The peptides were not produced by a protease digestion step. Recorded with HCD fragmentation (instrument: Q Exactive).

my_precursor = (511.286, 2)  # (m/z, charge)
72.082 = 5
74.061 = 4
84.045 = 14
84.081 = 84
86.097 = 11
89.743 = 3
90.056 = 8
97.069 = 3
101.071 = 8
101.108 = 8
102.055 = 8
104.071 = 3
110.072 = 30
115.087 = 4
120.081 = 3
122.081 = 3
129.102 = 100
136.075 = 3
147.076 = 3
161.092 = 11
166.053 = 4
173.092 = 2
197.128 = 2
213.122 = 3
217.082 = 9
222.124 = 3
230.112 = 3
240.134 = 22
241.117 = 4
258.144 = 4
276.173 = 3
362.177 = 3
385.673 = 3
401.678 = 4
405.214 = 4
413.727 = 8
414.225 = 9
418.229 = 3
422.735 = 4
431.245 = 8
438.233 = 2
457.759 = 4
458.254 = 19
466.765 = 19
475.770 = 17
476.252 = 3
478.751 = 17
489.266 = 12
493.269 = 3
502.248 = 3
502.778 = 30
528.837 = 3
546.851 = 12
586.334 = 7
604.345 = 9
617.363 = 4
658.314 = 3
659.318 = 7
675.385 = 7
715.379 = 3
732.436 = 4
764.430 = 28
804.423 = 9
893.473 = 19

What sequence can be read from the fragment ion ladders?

Taking the precursor at m/z 511.286 with its charge of 2+, we get a neutral mass of 1020.557 Da.

y series read C-terminus first; origin at water plus a proton (19.018):
y1 90.056: +71.038 = A
y2 161.092: +71.036 = A
y4 418.229: +257.137 = a gap (could be E + K, or R + T, in either order)
y5 489.266: +71.037 = A
y6 617.363: +128.097 = K
y7 764.430: +147.067 = F
y8 893.473: +129.043 = E
Last y -> MH+ (whole peptide): 128.09 = K

With a proton (1.007) as the starting point, the b ladder from the N-terminus reads:
b2 258.144: +257.137 = a gap (could be E + K, or R + T, in either order)
b3 405.214: +147.070 = F
b5 604.345: +199.131 = a gap (could be A + K, in either order)
b6 732.436: +128.091 = K
From the last b ion to the whole peptide (MH+ - H2O): 271.12 = a gap (could be D + R, in either order)

b 732.436 plus y 161.092 differs from the neutral mass plus two protons by 129.04 = E

KEFKAKEAA is the matched peptide, and its calculated mass is 1020.560 Da.

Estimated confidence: confident, 99%
Explained peaks: 84.045 -> Imm-E-H2O, 84.081 -> Imm-K-NH3, 90.056 -> y_1+, 101.108 -> a_1+, 102.055 -> Imm-E, 120.081 -> Imm-F, 161.092 -> y_2+, 240.134 -> b_2-H2O+, 241.117 -> b_2-NH3+, 258.144 -> b_2+, 405.214 -> b_3+, 418.229 -> y_4+, 422.735 -> b_7-NH3++, 431.245 -> b_7++, 438.233 -> y_8-H2O++, 457.759 -> b_8-H2O++, 458.254 -> b_8-NH3++, 466.765 -> b_8++, 476.252 -> int. EFKA, 489.266 -> y_5+, 502.778 -> precursor-NH3++, 586.334 -> b_5-H2O+, 604.345 -> b_5+, 617.363 -> y_6+, 732.436 -> b_6+, 764.430 -> y_7+, 893.473 -> y_8+